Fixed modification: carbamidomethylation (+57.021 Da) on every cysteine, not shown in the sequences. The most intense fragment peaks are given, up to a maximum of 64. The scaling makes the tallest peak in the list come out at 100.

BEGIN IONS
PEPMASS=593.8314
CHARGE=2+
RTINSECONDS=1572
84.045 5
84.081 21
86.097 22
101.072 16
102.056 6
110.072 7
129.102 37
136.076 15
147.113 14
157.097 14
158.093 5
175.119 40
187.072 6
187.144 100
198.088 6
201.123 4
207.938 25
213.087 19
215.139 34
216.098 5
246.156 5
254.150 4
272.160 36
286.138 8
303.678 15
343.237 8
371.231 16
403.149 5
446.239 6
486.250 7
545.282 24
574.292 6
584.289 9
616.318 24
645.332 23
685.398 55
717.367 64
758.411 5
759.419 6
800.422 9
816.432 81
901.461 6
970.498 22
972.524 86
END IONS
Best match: TIGVVTAGQGQR [99%]
Molecular formula: C49H87N17O17
Monoisotopic mass: 1185.6466 Da
Backbone bonds with an ion: 7 of 11
Observed mass: 1185.648 Da
Order not fixed by the main ion series: T1-I2, G8-Q11
Fragment annotation:
175.119 y1
545.282 y5
616.318 y6
717.367 y7
816.432 y8
972.524 y10
215.139 b2
272.160 b3
371.231 b4
158.093 y1-NH3
254.150 b3-H2O
187.144 a2
343.237 a4
129.102 internal GV-CO
157.097 internal GV
201.123 internal VT
84.045 imm Q-NH3
86.097 imm L/I
101.072 imm Q
Probably co-isolated: QSPDIAQGVDR (2+, m/z 593.30): b2 216.098, y4 446.239, y5 574.292, y6 645.332, y9 970.498

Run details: Derived from Burkholderia sp. H5.7(2011). Proteins were cut into peptides with trypsin. Run on Q Exactive.